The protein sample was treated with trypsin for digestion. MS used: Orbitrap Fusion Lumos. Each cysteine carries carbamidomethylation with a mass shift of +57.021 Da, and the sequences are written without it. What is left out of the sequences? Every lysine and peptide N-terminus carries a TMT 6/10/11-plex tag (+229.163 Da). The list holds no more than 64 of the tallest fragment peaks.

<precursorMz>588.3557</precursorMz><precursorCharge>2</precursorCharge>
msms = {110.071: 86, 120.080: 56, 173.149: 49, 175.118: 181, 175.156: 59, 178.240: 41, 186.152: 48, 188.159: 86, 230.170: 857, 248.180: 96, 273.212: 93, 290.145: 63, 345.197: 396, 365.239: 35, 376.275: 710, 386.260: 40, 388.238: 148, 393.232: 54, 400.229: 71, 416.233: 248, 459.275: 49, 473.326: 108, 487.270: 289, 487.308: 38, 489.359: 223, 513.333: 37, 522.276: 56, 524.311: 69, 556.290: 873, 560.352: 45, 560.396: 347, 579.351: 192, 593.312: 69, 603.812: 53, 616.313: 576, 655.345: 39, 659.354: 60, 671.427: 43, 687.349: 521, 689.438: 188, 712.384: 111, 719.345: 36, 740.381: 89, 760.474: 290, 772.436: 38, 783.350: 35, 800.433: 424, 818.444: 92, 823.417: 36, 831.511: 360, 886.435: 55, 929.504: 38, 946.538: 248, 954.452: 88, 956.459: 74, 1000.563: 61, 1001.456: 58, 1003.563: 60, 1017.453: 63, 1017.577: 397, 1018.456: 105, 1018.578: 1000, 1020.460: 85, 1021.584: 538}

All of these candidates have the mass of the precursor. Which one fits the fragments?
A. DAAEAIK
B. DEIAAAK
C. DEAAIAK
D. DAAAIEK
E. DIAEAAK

Chosen: A (DAAEAIK).

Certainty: 0.99
Annotated peaks:
376.275 y1
489.359 y2
560.396 y3
689.438 y4
760.474 y5
831.511 y6
345.197 b1
416.233 b2
487.270 b3
616.313 b4
687.349 b5
800.433 b6
671.427 y4-18
388.238 a2
459.275 a3
659.354 a5
772.436 a6
579.351 precursor-18^2+
230.170 cleaved tag